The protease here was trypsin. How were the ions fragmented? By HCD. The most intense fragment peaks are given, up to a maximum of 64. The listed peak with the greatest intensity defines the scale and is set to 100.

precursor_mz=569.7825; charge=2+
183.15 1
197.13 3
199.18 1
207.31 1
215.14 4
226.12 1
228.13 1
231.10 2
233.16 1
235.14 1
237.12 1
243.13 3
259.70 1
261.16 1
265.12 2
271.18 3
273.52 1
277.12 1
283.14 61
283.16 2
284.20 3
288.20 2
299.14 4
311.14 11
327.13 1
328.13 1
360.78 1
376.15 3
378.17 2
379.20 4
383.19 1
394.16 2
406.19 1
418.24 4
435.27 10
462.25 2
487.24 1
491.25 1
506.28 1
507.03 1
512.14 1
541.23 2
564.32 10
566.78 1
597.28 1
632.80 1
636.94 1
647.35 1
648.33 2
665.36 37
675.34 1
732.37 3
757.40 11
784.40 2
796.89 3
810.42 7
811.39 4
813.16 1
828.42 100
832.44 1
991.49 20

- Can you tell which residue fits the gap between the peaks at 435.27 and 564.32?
  Spacing 129.05 -> glutamate (E), residue mass 129.04.

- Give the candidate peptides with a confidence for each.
  #1 FYYTEFLR	almost certain

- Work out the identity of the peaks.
  288.20 y2 | 435.27 y3 | 564.32 y4 | 665.36 y5 | 828.42 y6 | 991.49 y7 | 311.14 b2 | 271.18 y2-NH3 | 418.24 y3-NH3 | 647.35 y5-H2O | 648.33 y5-NH3 | 810.42 y6-H2O | 811.39 y6-NH3 | 487.24 y7-H2O++ | 283.14 a2 | 231.10 internal TE | 233.16 internal FL-CO | 237.12 internal YT-CO | 261.16 internal FL | 265.12 internal YT | 277.12 internal EF | 299.14 internal YY-CO | 327.13 internal YY | 376.15 internal YTE-H2O | 378.17 internal TEF | 394.16 internal YTE | 491.25 internal TEFL | 541.23 internal YTEF

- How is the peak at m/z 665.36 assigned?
  m/z 665.36 = y5; the last 5 residues (TEFLR), charge 1+.